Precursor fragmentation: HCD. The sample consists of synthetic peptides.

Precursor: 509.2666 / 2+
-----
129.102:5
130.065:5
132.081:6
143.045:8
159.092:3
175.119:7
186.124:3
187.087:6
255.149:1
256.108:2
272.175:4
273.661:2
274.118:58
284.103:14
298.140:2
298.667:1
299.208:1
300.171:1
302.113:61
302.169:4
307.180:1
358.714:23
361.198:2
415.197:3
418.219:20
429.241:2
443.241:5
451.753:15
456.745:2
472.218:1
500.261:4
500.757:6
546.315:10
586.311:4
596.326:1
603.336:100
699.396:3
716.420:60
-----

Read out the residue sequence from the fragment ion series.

The precursor, m/z 509.2666 with charge state 2+, has neutral mass 1016.519 Da.

y ladder, starting at 19.018 for water plus a proton, read from the C-terminus:
y1 175.119: +156.101 = R
y2 361.198: +186.079 = W
y3 418.219: +57.021 = G
y4 546.315: +128.096 = K
y5 603.336: +57.021 = G
y6 716.420: +113.084 = L/I
Spacing between the final y ion and MH+: 301.11 = a gap consistent with D + W

b ions read from the N-terminal end; the starting point is a proton (1.007):
b2 302.113: +301.106 = a gap consistent with D + W
b3 415.197: +113.084 = L/I
b4 472.218: +57.021 = G

From these steps alone: <301.106>LGKGWR. L = Leu or Ile.

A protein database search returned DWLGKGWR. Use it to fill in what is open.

DW weighs 301.106, for the gap of 301.106.
The peptide's calculated mass is 1016.519 Da.

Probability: 99%
Annotation:
603.34 → y5+
302.11 → b2+
716.42 → y6+
274.12 → a2+
358.71 → y6++
418.22 → y3+
451.75 → y7++
284.10 → b2-H2O+
546.32 → y4+
175.12 → y1+
500.76 → parent-NH3++
443.24 → y7-NH3++
272.18 → WL-CO internal
586.31 → y5-NH3+
500.26 → parent-H2O++
302.17 → y5++
159.09 → immonium W
186.12 → GK internal
415.20 → b3+
699.40 → y6-NH3+
273.66 → y4++
361.20 → y2+
472.22 → b4+
299.21 → LGK internal
300.17 → WL internal